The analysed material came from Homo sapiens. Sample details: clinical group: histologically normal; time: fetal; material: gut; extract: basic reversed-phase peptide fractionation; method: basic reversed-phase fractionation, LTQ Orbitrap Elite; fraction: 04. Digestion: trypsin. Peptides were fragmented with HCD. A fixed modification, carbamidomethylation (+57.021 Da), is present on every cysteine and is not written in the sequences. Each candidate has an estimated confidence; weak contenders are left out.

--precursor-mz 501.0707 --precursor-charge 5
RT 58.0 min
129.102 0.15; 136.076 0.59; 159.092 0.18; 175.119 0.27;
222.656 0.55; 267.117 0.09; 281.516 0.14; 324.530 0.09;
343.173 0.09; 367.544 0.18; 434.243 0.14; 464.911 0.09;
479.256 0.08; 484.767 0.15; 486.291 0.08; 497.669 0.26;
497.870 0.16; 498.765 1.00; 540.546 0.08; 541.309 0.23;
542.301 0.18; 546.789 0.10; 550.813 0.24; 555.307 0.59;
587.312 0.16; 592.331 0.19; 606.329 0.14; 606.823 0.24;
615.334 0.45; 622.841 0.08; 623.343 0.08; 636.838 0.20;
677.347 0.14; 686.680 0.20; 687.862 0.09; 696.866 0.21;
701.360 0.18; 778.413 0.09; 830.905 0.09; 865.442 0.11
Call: GREPTRVAELYEEELRELRR
Confidence in the match: 99%
Modified residues: none
Precursor mass error: +1.0 ppm
Backbone bonds with an ion: 10 of 19
Protein match: Desmin (DES, P17661)
Interpreted peaks: [(136.076, "imm. Y"), (175.119, "y(1)"), (222.656, "y(3)²⁺"), (281.516, "y(6)³⁺"), (324.530, "y(7)³⁺"), (343.173, "b(3)"), (367.544, "y(8)³⁺"), (434.243, "b(8)²⁺"), (464.911, "y(10)³⁺"), (486.291, "y(7)²⁺"), (497.669, "p-NH3⁵⁺"), (497.870, "p-NH3⁵⁺ iso1"), (498.765, "b(9)²⁺"), (542.301, "y(8)-NH3²⁺"), (546.789, "b(10)-NH3²⁺"), (550.813, "y(8)²⁺"), (555.307, "b(10)²⁺"), (606.329, "y(9)-H2O²⁺"), (606.823, "y(9)-NH3²⁺"), (615.334, "y(9)²⁺"), (636.838, "b(11)²⁺"), (686.680, "b(17)³⁺"), (687.862, "y(10)-H2O²⁺"), (696.866, "y(10)²⁺"), (701.360, "b(12)²⁺")]